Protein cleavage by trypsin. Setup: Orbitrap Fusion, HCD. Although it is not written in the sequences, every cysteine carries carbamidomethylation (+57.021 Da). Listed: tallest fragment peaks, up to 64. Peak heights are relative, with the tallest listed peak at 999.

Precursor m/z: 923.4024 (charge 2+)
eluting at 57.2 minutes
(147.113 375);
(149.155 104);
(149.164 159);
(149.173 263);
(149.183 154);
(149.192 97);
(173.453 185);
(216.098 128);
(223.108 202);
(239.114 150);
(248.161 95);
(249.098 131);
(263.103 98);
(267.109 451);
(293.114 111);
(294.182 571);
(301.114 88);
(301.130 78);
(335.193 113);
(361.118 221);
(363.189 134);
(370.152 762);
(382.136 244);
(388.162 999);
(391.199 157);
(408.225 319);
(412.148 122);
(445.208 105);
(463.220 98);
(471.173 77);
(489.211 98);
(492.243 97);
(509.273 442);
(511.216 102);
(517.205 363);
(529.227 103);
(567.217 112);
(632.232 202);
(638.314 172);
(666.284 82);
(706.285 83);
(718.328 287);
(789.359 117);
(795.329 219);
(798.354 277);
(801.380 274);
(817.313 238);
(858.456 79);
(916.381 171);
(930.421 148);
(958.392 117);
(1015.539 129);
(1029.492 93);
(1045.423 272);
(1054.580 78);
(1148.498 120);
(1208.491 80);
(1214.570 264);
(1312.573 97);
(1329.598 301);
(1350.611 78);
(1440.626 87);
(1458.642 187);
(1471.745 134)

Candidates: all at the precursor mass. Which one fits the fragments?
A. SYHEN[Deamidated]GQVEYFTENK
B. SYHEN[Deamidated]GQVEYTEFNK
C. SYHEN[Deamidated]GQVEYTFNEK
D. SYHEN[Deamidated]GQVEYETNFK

It is D, SYHEN[Deamidated]GQVEYETNFK. Matched b and y ions per candidate: 16 for A, 17 for B, 16 for C and 19 for D.

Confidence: 0.99
Fragment matches:
| m/z | ion |
|---|---|
| 388.162 | b3 |
| 370.152 | b3-H2O |
| 294.182 | y2 |
| 267.109 | int HE |
| 509.273 | y4 |
| 147.113 | y1 |
| 517.205 | b4 |
| 408.225 | y3 |
| 1329.598 | y11 |
| 798.354 | y13++ |
| 801.380 | y6 |
| 1045.423 | b9 |
| 1214.570 | y10 |
| 382.136 | int HEN[Deamidated] |
| 817.313 | b7 |
| 223.108 | a2 |
| 632.232 | b5 |
| 1458.642 | y12 |
| 638.314 | y5 |
| 916.381 | b8 |
| 391.199 | y3-NH3 |
| 239.114 | int HE-CO |
| 930.421 | y7 |
| 249.098 | int HE-H2O |
| 216.098 | int TN |
| 293.114 | int EY |
| 489.211 | a4 |
| 492.243 | y4-NH3 |
| 1312.573 | y11-NH3 |
| 1029.492 | y8 |
| 301.114 | int N[Deamidated]GQ |
| 1440.626 | y12-H2O |
| 1208.491 | b10 |
| 301.130 | int YH |